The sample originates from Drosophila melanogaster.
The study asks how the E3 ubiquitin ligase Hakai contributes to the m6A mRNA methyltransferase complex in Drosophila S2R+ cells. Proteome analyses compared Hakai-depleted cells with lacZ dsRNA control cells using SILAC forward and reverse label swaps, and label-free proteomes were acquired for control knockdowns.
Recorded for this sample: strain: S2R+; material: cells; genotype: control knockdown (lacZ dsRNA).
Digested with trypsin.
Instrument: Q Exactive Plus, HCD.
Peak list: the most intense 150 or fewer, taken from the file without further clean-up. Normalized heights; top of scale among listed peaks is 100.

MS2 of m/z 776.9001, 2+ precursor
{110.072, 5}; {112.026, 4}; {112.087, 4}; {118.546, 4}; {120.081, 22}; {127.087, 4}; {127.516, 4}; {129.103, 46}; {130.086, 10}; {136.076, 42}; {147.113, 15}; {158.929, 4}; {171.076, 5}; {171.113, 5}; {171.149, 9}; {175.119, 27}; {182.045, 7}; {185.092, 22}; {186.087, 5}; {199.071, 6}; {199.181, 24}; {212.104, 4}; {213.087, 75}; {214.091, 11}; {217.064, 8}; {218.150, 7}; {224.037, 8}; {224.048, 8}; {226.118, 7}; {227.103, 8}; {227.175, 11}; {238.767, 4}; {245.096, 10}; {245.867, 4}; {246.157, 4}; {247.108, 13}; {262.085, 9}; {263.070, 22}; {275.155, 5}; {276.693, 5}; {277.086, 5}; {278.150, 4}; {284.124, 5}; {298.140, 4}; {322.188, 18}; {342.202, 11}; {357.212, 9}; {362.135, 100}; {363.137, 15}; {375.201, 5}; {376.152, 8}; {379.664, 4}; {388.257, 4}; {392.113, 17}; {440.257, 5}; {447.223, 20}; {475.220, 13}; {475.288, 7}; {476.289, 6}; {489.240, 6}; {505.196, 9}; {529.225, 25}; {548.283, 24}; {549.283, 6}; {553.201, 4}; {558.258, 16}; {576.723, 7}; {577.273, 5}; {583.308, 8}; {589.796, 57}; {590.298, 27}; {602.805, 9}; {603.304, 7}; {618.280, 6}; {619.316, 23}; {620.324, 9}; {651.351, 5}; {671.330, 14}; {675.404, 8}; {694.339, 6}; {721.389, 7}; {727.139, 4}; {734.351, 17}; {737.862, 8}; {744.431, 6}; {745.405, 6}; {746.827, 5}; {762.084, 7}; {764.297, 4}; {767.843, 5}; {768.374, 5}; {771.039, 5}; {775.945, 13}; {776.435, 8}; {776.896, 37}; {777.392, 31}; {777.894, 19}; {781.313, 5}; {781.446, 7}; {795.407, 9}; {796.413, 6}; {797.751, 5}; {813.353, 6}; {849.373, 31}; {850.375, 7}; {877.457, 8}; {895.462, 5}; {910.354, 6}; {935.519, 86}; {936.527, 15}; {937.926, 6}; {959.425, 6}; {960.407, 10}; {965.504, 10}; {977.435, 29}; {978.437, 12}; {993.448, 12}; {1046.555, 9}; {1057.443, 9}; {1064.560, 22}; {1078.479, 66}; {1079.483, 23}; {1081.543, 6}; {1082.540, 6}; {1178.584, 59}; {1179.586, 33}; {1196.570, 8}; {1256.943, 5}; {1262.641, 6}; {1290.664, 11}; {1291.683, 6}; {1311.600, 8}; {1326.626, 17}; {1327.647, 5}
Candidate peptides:
* ILDM(ox)EPYTVSGLAK (prob. 0.99)
Modifications: oxidation on M4
Calculated monoisotopic mass: 1551.7854 Da
Precursor mass error: +0.1 ppm
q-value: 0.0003
Protein match: Probable ubiquitin carboxyl-terminal hydrolase FAF (faf, P55824)
Position in protein: 1936-1949
Fragment ions: [(147.113, "y1+"), (218.150, "y2+"), (388.257, "y4+"), (475.288, "y5+"), (675.404, "y7+"), (935.519, "y9+"), (1064.560, "y10+"), (1326.626, "y12+"), (227.175, "b2+"), (342.202, "b3+"), (489.240, "b4+"), (618.280, "b5+"), (129.103, "y1-H2O+"), (130.086, "y1-NH3+"), (1046.555, "y10-H2O+"), (199.181, "a2+"), (776.896, "parent++"), (136.076, "immonium Y"), (777.392, "parent++ isotope"), (777.894, "parent++ 2nd isotope"), (936.527, "y9+ isotope")]